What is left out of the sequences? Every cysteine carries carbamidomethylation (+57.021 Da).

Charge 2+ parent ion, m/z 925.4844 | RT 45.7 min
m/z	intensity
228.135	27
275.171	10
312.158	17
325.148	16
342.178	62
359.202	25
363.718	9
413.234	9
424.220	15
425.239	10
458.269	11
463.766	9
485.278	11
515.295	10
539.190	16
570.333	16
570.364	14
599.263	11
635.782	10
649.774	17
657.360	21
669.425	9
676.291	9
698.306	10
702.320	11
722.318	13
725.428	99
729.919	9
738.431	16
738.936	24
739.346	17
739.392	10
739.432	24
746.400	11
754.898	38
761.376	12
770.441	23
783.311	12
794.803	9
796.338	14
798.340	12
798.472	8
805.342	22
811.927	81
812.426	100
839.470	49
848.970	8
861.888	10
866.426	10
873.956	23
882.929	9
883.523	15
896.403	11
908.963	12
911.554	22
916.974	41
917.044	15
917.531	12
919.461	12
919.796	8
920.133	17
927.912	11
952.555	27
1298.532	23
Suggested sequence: NINPDNADLILSFLYK
Probability correct: 90%
Mods: none
Monoisotopic mass: 1848.9622 Da
Precursor error: -4.3 ppm
Neutral mass: 1848.954 Da
Assigned peaks: 570.333 = y4+, 657.360 = y5+, 770.441 = y6+, 883.523 = y7+, 754.898 = y13++, 811.927 = y14++, 228.135 = b2+, 342.178 = b3+, 739.346 = b7+, 746.400 = y13-NH3++, 325.148 = b3-NH3+, 722.318 = b7-NH3+, 916.974 = p-NH3++, 812.426 = y14++ M+1

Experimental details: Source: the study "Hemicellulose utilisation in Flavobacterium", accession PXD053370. The biological material was derived from Flavobacterium sp. F52. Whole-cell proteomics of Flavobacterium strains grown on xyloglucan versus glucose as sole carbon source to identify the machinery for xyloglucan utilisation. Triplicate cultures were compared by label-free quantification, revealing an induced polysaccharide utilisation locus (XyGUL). Experimental condition: strain: DSM2064 (UW101); material: whole cells; medium: minimal A medium with xyloglucan. Digest: trypsin. The instrument in this experiment was Orbitrap Fusion.